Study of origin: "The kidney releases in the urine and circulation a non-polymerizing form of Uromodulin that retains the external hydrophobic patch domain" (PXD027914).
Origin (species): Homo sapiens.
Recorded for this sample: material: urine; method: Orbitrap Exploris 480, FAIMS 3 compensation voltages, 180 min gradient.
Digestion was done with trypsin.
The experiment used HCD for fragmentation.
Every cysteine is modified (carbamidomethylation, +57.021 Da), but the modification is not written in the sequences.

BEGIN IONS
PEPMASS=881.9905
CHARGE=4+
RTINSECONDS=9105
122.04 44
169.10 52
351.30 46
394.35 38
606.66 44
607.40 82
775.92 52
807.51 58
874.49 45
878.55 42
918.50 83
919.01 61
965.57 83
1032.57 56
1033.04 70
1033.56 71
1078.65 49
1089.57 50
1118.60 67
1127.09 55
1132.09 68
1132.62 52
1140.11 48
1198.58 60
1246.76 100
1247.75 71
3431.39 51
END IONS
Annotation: y12 (1246.76) | b16^2+ (918.50) | y9 (965.57) | y5 (607.40) | y7 (807.51) | b18^2+ (1032.57) | b13^2+ (775.92) | int(PA) (169.10) | b20^2+ (1089.57) | y10 (1078.65) | b21^2+ (1140.11) | b15-NH3^2+ (874.49) | y8 (878.55)
First choice: [+43.0058]-ALDREREPSLQLVLTALDGGTPALSASLPIHIK
Estimated confidence: speculative
Neutral mass: 3523.933 Da